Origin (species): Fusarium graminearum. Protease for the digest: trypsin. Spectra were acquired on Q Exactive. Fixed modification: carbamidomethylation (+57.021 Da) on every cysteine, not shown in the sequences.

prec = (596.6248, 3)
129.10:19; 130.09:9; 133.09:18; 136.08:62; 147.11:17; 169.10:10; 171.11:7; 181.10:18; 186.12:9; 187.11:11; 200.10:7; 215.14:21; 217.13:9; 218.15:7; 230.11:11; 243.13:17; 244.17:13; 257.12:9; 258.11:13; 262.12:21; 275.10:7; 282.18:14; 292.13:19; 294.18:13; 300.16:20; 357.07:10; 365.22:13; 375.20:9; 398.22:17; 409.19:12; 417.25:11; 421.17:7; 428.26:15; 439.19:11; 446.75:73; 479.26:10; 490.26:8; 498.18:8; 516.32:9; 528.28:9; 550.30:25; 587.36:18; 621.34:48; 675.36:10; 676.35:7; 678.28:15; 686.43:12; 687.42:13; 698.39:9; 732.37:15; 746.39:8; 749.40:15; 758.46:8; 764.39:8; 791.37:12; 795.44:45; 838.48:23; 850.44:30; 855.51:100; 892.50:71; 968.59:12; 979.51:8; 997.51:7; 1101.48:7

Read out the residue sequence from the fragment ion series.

The precursor ion (m/z 596.6248, charge 3+) has a neutral mass of 1786.853 Da.

The y series goes from the C-terminus, and its starting value is water plus a proton (19.018):
y1 147.11: +128.09 = K
y2 294.18: +147.07 = F
y3 365.22: +71.04 = A
y4 479.26: +114.04 = N
y5 550.30: +71.04 = A
y6 621.34: +71.04 = A
y7 749.40: +128.06 = Q
y8 850.44: +101.04 = T
y9 997.51: +147.07 = F
Spacing between the final y ion and MH+: 790.35 = an unassigned stretch

b ions read from the N-terminal end; the starting point is a proton (1.007):
b2 292.13: +291.12 = tentatively Q + Y, order unknown
b3 421.17: +129.04 = E
b(n) 678.28: +257.11 = tentatively A + W, or E + Q, order unknown
b(n) 791.37: +113.09 = L/I

From these steps alone: <gap 291.12>E<gap 257.11>LFTQAANAFK. Any L could be I.

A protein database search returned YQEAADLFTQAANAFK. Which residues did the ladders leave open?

291.12: YQ, 291.122 by calculation
257.11: AAD, 257.101 by calculation
Calculated mass 1786.853 Da; observed 1786.853 Da.

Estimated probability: 99%
Interpreted peaks:
147.11,y1
294.18,y2
365.22,y3
479.26,y4
550.30,y5
621.34,y6
749.40,y7
375.20,y7²⁺
850.44,y8
997.51,y9
292.13,b2
421.17,b3
678.28,b6
791.37,b7
129.10,y1-H2O
130.09,y1-NH3
732.37,y7-NH3
979.51,y9-H2O
490.26,y9-H2O²⁺
675.36,y13-H2O²⁺
275.10,b2-NH3
257.12,int AAN
258.11,int AAD
300.16,int ADL
136.08,imm. Y